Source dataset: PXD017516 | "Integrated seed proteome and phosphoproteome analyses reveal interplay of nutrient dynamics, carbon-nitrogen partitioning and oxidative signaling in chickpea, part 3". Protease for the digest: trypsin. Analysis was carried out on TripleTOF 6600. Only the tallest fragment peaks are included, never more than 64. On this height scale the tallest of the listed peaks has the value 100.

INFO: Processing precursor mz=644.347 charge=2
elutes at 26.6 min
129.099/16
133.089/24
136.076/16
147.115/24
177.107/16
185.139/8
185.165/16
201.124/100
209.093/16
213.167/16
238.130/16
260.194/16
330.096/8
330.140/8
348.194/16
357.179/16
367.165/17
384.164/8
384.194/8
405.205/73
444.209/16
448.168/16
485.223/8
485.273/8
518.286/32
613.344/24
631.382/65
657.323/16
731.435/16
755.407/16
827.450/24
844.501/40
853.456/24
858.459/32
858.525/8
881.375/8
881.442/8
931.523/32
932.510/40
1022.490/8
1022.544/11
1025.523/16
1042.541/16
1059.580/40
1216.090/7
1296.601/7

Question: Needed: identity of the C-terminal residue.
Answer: Lysine (K)

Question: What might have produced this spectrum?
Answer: DLQSNVLLGSNK (prob. 0.99)

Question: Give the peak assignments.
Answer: {"y1": 147.115, "a2": 201.124, "int QSN": 330.140, "y3": 348.194, "b3": 357.179, "y4": 405.205, "b4": 444.209, "y5": 518.286, "y6": 631.382, "b6": 657.323, "y8-NH3": 827.450, "y8": 844.501, "y9": 931.523, "y10-NH3": 1042.541, "y10": 1059.580}

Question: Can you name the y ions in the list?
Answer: y1, y3, y4, y5, y6, y8, y9 and y10.

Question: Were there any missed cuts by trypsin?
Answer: The peptide contains none.

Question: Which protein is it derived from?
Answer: CO(2)-response secreted protease-like (LOC101500970, A0A1S2Y9T1), residues 346 to 357.